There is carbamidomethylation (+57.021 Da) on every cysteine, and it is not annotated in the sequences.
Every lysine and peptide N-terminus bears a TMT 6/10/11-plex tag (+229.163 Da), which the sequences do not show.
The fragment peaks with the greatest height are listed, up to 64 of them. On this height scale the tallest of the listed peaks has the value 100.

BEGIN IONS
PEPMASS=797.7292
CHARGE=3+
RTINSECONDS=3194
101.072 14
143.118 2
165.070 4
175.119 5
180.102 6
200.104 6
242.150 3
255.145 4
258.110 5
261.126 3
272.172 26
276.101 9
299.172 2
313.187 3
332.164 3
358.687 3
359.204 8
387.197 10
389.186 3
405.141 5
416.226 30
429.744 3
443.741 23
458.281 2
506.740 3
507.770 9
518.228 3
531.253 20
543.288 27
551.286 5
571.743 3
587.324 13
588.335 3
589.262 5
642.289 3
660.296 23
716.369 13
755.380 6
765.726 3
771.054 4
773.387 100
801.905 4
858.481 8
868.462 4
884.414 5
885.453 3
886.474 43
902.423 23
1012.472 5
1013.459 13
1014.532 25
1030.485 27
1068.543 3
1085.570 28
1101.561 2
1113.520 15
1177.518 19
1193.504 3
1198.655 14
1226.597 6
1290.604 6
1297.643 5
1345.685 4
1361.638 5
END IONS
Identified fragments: none made
Best candidate: no peptide assigned
Neutral mass: 2390.166 Da

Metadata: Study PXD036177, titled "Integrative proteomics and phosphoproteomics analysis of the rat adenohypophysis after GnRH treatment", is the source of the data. Sample from Rattus norvegicus. Sample details: material: adenohypophysis; multiplexed conditions: negative control and GnRH (gonadorelin) treated. Proteins were subjected to digestion with trypsin. MS/MS on Q Exactive HF, fragmentation by HCD.